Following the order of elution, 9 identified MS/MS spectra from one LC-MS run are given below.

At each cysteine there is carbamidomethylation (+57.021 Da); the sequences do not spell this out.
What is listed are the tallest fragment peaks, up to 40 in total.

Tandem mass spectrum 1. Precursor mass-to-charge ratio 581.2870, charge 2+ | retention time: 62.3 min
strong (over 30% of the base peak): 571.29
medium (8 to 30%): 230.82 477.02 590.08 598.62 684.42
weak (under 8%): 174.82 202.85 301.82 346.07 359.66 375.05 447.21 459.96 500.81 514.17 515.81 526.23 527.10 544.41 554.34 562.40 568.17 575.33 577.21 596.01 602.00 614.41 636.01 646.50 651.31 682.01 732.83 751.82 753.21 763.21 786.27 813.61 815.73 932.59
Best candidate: TEDMIPVAER selected as M+1 - near certain
Calculated monoisotopic mass: 1159.5543 Da
Backbone bonds with an ion: 5 of 9
From protein: PycB: pyruvate carboxylase, subunit B (pycB, K0NAT6)
Protein positions: 46-55
Fragment annotation: 375.05 (y(3)); 571.29 (y(5)); 684.42 (y(6)); 230.82 (b(2)); 346.07 (b(3)); 477.02 (b(4)); 590.08 (b(5)); 786.27 (b(7)); 554.34 (y(5)-NH3)

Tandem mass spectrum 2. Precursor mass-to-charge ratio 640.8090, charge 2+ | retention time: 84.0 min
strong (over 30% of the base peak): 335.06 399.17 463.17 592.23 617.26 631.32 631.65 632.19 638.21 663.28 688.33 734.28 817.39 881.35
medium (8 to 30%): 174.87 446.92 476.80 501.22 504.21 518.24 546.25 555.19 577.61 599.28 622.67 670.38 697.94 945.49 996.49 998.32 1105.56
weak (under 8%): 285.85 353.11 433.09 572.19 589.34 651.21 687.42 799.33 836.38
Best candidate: LGIDFAAEQCR selected as M+1 - near certain
Calculated monoisotopic mass: 1278.6027 Da
Backbone bonds with an ion: 9 of 10
From protein: Methylenetetrahydrofolate reductase (metF3, K0NML3)
Protein positions: 247-257
Fragment annotation: 335.06 (y(2)); 463.17 (y(3)); 592.23 (y(4)); 663.28 (y(5)); 734.28 (y(6)); 881.35 (y(7)); 996.49 (y(8)); 555.19 (y(9)^2); 399.17 (b(4)); 546.25 (b(5)); 617.26 (b(6)); 688.33 (b(7)); 817.39 (b(8)); 945.49 (b(9)); 1105.56 (b(10)); 599.28 (b(6)-H2O); 670.38 (b(7)-H2O); 799.33 (b(8)-H2O); 518.24 (a(5)); 589.34 (a(6)); 631.32 (prec-H2O^2); 632.19 (prec-NH3^2)

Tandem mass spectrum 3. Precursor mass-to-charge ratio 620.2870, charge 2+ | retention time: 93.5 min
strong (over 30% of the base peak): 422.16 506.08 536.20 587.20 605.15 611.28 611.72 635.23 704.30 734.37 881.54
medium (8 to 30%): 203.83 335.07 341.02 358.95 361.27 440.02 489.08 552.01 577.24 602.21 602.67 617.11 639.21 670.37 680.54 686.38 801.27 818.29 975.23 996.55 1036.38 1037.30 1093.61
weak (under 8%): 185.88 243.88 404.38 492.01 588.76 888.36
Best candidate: N[Deamidated]GADFVVNSMGK - near certain
Calculated monoisotopic mass: 1238.5601 Da
Mass error: -0.6 ppm
Backbone bonds with an ion: 9 of 11
From protein: Had: 6-hydroxycyclohex-1-ene-1-carboxyl-CoA dehydrogenase (had, K0NFR9)
Protein positions: 228-239
Fragment annotation: 335.07 (y(3)); 422.16 (y(4)); 536.20 (y(5)); 635.23 (y(6)); 734.37 (y(7)); 881.54 (y(8)); 996.55 (y(9)); 243.88 (b(3)); 358.95 (b(4)); 506.08 (b(5)); 605.15 (b(6)); 704.30 (b(7)); 818.29 (b(8)); 1036.38 (b(10)); 1093.61 (b(11)); 185.88 (y(2)-H2O); 404.38 (y(4)-H2O); 341.02 (b(4)-H2O); 489.08 (b(5)-NH3); 587.20 (b(6)-H2O); 686.38 (b(7)-H2O); 801.27 (b(8)-NH3); 888.36 (b(9)-NH3); 577.24 (a(6)); 611.72 (prec-H2O^2); 1037.30 (b(10) 13C)

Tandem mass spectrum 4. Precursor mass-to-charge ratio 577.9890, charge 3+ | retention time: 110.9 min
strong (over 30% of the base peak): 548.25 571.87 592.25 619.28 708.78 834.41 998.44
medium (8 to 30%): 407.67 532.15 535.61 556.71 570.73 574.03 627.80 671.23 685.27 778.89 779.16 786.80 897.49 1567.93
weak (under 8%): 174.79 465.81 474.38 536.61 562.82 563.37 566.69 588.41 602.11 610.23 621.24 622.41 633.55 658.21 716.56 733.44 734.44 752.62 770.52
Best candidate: KGASDLLVITNAPYIR selected as M+1 - near certain
Calculated monoisotopic mass: 1729.9727 Da
Backbone bonds with an ion: 7 of 15
From protein: Conserved uncharacterized protein (TOL2_C37570, K0NP62)
Protein positions: 44-59
Fragment annotation: 548.25 (y(4)); 619.28 (y(5)); 733.44 (y(6)); 834.41 (y(7)); 474.38 (y(8)^2); 685.27 (b(7)); 897.49 (b(9)); 998.44 (b(10)); 556.71 (b(11)^2); 592.25 (b(12)^2); 779.16 (b(15)^2); 627.80 (y(11)-H2O^2); 571.87 (prec-H2O^3)

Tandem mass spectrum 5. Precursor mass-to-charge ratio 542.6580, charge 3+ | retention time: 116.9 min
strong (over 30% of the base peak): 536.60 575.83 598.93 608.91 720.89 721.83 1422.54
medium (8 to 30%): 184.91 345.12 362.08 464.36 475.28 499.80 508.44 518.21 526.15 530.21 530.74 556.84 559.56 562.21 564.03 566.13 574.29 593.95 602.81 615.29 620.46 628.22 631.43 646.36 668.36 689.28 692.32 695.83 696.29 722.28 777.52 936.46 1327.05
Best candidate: ALGGSLKPLVDVIASGK selected as M+1 - near certain
Calculated monoisotopic mass: 1623.9560 Da
Backbone bonds with an ion: 11 of 16
From protein: Carbon monoxide dehydrogenase (cooS, K0NSJ7)
Protein positions: 426-442
Fragment annotation: 362.08 (y(4)); 475.28 (y(5)); 574.29 (y(6)); 689.28 (y(7)); 499.80 (y(10)^2); 564.03 (y(11)^2); 620.46 (y(12)^2); 692.32 (y(14)^2); 720.89 (y(15)^2); 777.52 (y(16)^2); 936.46 (b(10)); 526.15 (b(11)^2); 575.83 (b(12)^2); 668.36 (b(14)^2); 345.12 (y(4)-NH3 or y(7)^2); 536.60 (prec-H2O^3)

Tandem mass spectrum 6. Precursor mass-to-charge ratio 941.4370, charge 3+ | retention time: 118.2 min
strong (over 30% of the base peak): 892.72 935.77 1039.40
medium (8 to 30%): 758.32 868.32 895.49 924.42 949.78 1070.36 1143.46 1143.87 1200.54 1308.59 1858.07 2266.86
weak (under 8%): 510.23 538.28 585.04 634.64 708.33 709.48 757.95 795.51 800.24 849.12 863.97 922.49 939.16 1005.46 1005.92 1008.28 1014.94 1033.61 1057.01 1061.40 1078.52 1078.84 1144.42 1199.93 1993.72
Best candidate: GYGFIEQEN[Deamidated]GPDVFVHHSGIEGTGFK - near certain
Calculated monoisotopic mass: 2821.2984 Da
Mass error: -3.3 ppm
Backbone bonds with an ion: 14 of 25
From protein: CspA3: major cold shock protein (cspA3, K0NGN5)
Protein positions: 14-39
Fragment annotation: 895.49 (y(9)); 708.33 (y(13)^2); 758.32 (y(14)^2); 863.97 (y(16)^2); 892.72 (y(17)^2); 949.78 (y(18)^2); 1014.94 (y(19)^2); 1078.84 (y(20)^2); 1143.46 (y(21)^2); 1199.93 (y(22)^2); 800.24 (y(22)^3); 849.12 (y(23)^3); 868.32 (y(24)^3); 922.49 (y(25)^3); 538.28 (b(5)); 795.51 (b(7)); 924.42 (b(8)); 1039.40 (b(9)); 1308.59 (b(12)); 1008.28 (b(18)^2); 1005.46 (y(19)-H2O^2); 1070.36 (y(20)-NH3^2); 510.23 (a(5)); 935.77 (prec-H2O^3)

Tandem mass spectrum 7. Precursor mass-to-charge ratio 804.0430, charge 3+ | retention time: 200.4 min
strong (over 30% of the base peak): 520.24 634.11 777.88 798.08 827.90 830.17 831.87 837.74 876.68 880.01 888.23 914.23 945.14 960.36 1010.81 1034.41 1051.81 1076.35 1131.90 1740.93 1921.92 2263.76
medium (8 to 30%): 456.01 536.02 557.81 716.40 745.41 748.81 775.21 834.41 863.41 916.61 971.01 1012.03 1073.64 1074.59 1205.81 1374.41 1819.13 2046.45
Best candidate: IADSSDELEIMTDELLNMEIK selected as M+1 - very likely
Calculated monoisotopic mass: 2408.1339 Da
Backbone bonds with an ion: 9 of 20
From protein: SucC2: succinyl-CoA ligase, beta subunit (sucC2, K0NQ58)
Protein positions: 61-81
Fragment annotation: 520.24 (y(4)); 634.11 (y(5)); 1205.81 (y(10)); 960.36 (b(9)); 1073.64 (b(10)); 775.21 (b(14)^2); 831.87 (b(15)^2); 888.23 (b(16)^2); 945.14 (b(17)^2); 1010.81 (b(18)^2); 1131.90 (b(20)^2); 716.40 (y(12)-H2O^2); 456.01 (b(5)-H2O); 798.08 (prec-H2O^3); 1074.59 (b(10) 13C)

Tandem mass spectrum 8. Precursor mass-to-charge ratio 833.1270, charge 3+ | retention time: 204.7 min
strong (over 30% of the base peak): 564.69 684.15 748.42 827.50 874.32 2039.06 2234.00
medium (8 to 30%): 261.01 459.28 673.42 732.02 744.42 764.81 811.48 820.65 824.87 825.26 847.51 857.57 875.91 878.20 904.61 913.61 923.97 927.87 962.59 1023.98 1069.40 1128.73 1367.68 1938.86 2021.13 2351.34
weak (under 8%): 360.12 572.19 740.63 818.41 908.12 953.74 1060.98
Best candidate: TGKPLMIVAEDVEGEALATLVVNK - very likely
Calculated monoisotopic mass: 2496.3509 Da
Mass error: +3.3 ppm
Backbone bonds with an ion: 8 of 23
From protein: Chaperonin GroEL (groL, K0NLE7)
Protein positions: 242-265
Fragment annotation: 261.01 (y(2)); 360.12 (y(3)); 459.28 (y(4)); 572.19 (y(5)); 673.42 (y(6)); 744.42 (y(7)); 857.57 (y(8)); 2039.06 (b(20)); 1069.40 (b(21)^2); 2351.34 (b(23)); 2021.13 (b(20)-H2O); 820.65 (y(16)-H2O^2 or b(16)^2); 827.50 (prec-H2O^3)

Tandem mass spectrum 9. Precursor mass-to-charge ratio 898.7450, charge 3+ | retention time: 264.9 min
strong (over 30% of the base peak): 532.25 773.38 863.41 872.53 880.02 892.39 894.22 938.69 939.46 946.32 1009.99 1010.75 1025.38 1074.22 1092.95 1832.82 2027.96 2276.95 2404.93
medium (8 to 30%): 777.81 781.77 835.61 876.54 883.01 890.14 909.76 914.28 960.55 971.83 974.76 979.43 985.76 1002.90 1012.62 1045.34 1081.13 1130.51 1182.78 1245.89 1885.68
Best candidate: MADVEQWWTDESRADVQIEDIR selected as M+2 - very likely; or MADVEQ[Deamidated]WWTDESRADVQIEDIR selected as M+1 - long shot
Calculated monoisotopic mass: 2691.2235 Da
Backbone bonds with an ion: 8 of 21
From protein: DUF4214 domain-containing protein (TOL2_C14170, K0NFB3)
Protein positions: 268-289
Fragment annotation (top candidate): 532.25 (y(4)); 773.38 (y(6)); 872.53 (y(7)); 1832.82 (y(15)); 1009.99 (y(16)^2); 1074.22 (y(17)^2); 1245.89 (y(20)^2); 960.55 (b(16)^2); 1081.13 (b(18)^2); 2404.93 (b(20)); 1130.51 (b(9)-NH3 or y(18)-NH3^2); 892.39 (prec-H2O^3)

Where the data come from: This sample is of Desulfobacula toluolica Tol2 origin. Recorded for this sample: strain: Tol2; material: cells. Enzyme used for proteolysis: trypsin. The data come from Bruker Daltonics amaZon series. Expect fragment mass errors of up to 0.5 m/z.